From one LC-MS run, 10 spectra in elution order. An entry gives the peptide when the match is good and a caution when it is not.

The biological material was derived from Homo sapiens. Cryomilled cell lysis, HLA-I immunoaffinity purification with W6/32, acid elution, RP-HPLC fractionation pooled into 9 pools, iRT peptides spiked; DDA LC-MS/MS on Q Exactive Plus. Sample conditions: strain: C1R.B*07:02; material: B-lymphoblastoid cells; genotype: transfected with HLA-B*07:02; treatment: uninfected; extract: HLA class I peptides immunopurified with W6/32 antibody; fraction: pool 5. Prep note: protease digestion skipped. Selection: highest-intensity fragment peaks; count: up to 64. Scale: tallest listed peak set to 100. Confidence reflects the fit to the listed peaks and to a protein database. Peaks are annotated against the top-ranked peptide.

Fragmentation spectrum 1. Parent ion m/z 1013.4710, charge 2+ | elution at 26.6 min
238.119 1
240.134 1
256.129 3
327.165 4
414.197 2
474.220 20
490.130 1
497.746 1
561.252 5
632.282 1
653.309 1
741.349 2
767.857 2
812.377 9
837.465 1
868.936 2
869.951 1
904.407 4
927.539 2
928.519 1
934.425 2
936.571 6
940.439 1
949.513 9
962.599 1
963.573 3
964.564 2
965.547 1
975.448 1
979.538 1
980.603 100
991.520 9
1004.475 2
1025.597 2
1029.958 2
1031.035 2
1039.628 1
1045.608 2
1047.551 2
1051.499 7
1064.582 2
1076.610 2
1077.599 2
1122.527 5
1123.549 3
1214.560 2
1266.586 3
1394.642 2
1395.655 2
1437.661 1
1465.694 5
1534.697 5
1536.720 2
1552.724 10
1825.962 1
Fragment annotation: 474.22 = y5 | 561.25 = y6 | 632.28 = y7 | 904.41 = y11 | 975.45 = y12 | 1214.56 = y15 | 240.13 = b3 | 812.38 = b8 | 1051.50 = b11 | 1122.53 = b12 | 1266.59 = b14 | 1394.64 = b16 | 1465.69 = b17 | 1552.72 = b18 | 653.31 = b15-H2O²⁺ | 1534.70 = b18-H2O | 767.86 = b18-H2O²⁺ | 1004.48 = precursor-H2O²⁺ | 238.12 = int(ASP-H2O) | 256.13 = int(ASP) | 327.17 = int(AASP) | 1395.66 = b16+i
Candidate: APAADKEEPAAAGSGAASPSAAE, 90%
PTMs: none
Calculated monoisotopic mass: 2024.9287 Da
Cleavages seen: 8 of 22

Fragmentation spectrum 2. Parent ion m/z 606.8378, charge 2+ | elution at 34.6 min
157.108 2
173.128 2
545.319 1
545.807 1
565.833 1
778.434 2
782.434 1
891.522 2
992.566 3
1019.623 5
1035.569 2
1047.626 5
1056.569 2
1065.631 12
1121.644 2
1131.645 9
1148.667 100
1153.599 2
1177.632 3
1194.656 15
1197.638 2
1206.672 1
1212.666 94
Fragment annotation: 1056.57 = y8 | 778.43 = b6 | 891.52 = b7 | 1047.63 = b8 | 782.43 = y6-CH4SO | 992.57 = y8-CH4SO | 1019.62 = a8 | 1212.67 = precursor
Candidate: RPIPQWIRM(ox), 90%
PTMs: oxidation on M9
Calculated monoisotopic mass: 1211.6597 Da
Cleavages seen: 4 of 8

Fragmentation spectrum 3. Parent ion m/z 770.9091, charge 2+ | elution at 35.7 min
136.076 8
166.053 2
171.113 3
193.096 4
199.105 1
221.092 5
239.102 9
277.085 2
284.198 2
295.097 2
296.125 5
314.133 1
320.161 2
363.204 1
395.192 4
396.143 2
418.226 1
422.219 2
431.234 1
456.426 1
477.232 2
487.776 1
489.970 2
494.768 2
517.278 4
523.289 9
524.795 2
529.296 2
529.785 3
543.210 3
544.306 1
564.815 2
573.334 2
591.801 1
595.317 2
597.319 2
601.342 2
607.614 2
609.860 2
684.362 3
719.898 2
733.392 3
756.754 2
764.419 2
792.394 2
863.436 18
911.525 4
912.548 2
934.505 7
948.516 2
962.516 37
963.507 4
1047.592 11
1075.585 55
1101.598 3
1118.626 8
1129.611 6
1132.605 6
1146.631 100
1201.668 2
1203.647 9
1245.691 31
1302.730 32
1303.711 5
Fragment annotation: 239.10 = y2 | 296.13 = y3 | 395.19 = y4 | 199.11 = b2 | 314.13 = b3 | 792.39 = b7 | 863.44 = b8 | 962.52 = b9 | 1075.59 = b10 | 1146.63 = b11 | 1245.69 = b12 | 1302.73 = b13 | 733.39 = b14²⁺ | 221.09 = y2-H2O | 523.29 = b5-H2O | 529.30 = b10-H2O²⁺ | 529.79 = b10-NH3²⁺ | 1129.61 = b11-NH3 | 564.82 = b11-H2O²⁺ | 171.11 = a2 | 934.51 = a9 | 1047.59 = a10 | 1118.63 = a11 | 284.20 = int(AVL) | 320.16 = int(VGY) | 136.08 = immonium Y
Candidate: TPDKVNHAVLAVGYG, 99%
PTMs: none
Calculated monoisotopic mass: 1539.8045 Da
Cleavages seen: 10 of 14

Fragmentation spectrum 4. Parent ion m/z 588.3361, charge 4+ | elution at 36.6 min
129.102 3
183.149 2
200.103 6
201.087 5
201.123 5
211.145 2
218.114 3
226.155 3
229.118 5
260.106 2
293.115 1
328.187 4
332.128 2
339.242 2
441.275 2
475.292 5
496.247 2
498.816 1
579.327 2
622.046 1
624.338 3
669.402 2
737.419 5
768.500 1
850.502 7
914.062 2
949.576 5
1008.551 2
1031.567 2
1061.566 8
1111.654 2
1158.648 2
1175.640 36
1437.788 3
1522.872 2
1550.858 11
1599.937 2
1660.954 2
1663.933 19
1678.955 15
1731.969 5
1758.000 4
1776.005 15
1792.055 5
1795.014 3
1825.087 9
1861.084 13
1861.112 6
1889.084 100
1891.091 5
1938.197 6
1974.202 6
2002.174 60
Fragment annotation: 218.11 = y2 | 211.15 = b2 | 339.24 = b3 | 1678.96 = b15 | 1776.01 = b16 | 1889.08 = b17 | 2002.17 = b18 | 200.10 = y2-H2O | 201.09 = y2-NH3 | 332.13 = y3-NH3 | 1660.95 = b15-H2O | 1758.00 = b16-H2O | 1825.09 = b17-CH4SO | 183.15 = a2 | 1861.08 = a17 | 226.16 = int(PK) | 260.11 = int(MQ)
Candidate: LPKPPKPVSKMRM(ox)ATPLLMQA, 45%; or LPKPPKPVSKM(ox)RMATPLLMQA, 40%
These differ only in where the modification sits.

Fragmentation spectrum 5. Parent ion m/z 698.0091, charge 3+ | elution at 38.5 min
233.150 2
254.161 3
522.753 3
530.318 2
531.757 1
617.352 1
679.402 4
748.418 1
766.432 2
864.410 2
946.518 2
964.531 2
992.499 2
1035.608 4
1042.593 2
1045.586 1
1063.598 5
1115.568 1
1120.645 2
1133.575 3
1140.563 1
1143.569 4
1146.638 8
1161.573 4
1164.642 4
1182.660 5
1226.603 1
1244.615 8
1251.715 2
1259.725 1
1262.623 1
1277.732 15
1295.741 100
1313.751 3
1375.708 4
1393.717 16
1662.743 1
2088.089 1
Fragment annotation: 992.50 = y9
Candidate: GDAAKNQVAMNPTNTVFDAK, 60%

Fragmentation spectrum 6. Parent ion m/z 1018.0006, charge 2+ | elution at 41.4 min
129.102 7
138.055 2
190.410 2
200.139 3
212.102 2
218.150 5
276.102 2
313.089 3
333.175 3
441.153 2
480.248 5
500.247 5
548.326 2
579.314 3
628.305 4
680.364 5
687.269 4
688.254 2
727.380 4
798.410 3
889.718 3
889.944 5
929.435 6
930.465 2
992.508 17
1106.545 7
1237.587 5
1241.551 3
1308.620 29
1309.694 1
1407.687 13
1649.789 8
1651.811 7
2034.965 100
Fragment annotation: 218.15 = y2 | 333.18 = y3 | 480.25 = y4 | 579.31 = y5 | 680.36 = y6 | 992.51 = y9 | 1106.55 = y10 | 1237.59 = y11 | 1308.62 = y12 | 1407.69 = y13 | 1649.79 = y15 | 500.25 = b5 | 628.31 = b6 | 727.38 = b7 | 798.41 = b8 | 929.44 = b9 | 129.10 = y1-H2O | 200.14 = y2-H2O | 212.10 = int(NP)
Candidate: DAAKNQVAMNPTNTVFDAK, 99%
PTMs: none
Calculated monoisotopic mass: 2033.9840 Da
Cleavages seen: 12 of 18

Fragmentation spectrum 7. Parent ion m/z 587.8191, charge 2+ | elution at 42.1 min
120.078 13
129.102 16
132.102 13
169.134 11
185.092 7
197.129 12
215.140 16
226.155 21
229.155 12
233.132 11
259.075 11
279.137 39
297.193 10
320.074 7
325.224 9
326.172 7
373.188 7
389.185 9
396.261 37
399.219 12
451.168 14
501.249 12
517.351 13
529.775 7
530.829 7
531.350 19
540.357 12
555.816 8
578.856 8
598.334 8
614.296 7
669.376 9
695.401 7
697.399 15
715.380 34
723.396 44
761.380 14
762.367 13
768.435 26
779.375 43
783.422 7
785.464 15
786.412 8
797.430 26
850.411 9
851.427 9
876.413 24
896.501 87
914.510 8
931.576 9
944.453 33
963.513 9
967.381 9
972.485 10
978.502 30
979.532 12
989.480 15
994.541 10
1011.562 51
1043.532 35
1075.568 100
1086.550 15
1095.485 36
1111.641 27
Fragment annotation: 132.10 = y1 | 279.14 = y2 | 779.38 = y7 | 850.41 = y8 | 978.50 = y9 | 1075.57 = y10 | 197.13 = b2 | 325.22 = b3 | 396.26 = b4 | 697.40 = b7 | 768.44 = b8 | 896.50 = b9 | 1043.53 = b10 | 215.14 = y2-CH4SO | 389.19 = y3-H2O | 715.38 = y7-CH4SO | 786.41 = y8-CH4SO | 914.51 = y9-CH4SO | 1011.56 = y10-CH4SO | 529.78 = y10-NH3²⁺ | 979.53 = b10-CH4SO | 169.13 = a2 | 555.82 = precursor-CH4SO²⁺ | 226.16 = int(PK) | 297.19 = int(PKA) | 373.19 = int(APGF) | 598.33 = int(PKAPGF) | 120.08 = immonium F
Candidate: VPKAPGFAQM(ox)L, 99%
PTMs: oxidation on M10
Calculated monoisotopic mass: 1173.6216 Da
Cleavages seen: 8 of 10

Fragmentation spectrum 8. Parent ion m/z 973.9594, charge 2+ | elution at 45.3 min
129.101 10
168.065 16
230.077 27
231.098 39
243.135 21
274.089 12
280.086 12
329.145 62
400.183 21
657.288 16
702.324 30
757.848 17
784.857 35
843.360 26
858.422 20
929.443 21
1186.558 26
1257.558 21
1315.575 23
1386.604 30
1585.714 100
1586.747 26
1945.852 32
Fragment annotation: 230.08 = b2 | 329.15 = b3 | 400.18 = b4 | 657.29 = b6 | 843.36 = b7 | 1186.56 = b10 | 1315.58 = b11 | 1386.60 = b12 | 757.85 = b13²⁺ | 1585.71 = b14 | 231.10 = y2-H2O | 784.86 = b14-NH3²⁺ | 243.14 = int(IE)
Candidate: NDVAEQWKTNEAQAIET, 99%
PTMs: none
Calculated monoisotopic mass: 1945.9017 Da
Cleavages seen: 10 of 16

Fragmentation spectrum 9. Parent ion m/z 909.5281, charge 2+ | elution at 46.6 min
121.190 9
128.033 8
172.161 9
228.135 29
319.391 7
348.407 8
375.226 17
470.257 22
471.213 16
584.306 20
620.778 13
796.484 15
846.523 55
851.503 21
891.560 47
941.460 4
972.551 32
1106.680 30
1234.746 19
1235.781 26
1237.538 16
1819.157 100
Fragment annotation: 375.23 = y3 | 846.52 = y7 | 1106.68 = y9 | 1234.75 = y10 | 228.14 = b2 | 471.21 = b4 | 584.31 = b5 | 972.55 = b8
Candidate: VQQDIKFLPFKVVEK, 90%
PTMs: none
Calculated monoisotopic mass: 1817.0451 Da
Cleavages seen: 6 of 14

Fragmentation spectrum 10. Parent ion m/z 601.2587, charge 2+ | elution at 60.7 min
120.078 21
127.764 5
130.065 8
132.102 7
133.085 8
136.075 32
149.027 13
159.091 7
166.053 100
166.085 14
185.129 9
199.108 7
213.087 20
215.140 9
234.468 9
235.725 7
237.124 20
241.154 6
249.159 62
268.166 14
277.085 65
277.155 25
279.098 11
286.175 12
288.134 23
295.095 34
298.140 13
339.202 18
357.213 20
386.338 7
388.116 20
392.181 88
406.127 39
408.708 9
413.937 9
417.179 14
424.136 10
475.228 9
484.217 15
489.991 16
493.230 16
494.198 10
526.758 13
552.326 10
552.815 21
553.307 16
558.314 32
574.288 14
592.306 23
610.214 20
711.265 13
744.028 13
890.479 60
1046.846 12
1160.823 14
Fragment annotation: 166.05 = y1 | 295.10 = y2 | 424.14 = y3 | 610.21 = y4 | 711.27 = y5 | 277.16 = b2 | 392.18 = b3 | 592.31 = b5 | 277.09 = y2-H2O | 406.13 = y3-H2O | 574.29 = b5-H2O | 249.16 = a2 | 279.10 = int(YD) | 288.13 = int(TW) | 417.18 = int(TWE) | 136.08 = immonium Y | 159.09 = immonium W
Candidate: LYDVTWEEM(ox), 99%
PTMs: oxidation on M9
Calculated monoisotopic mass: 1200.5009 Da
Cleavages seen: 7 of 8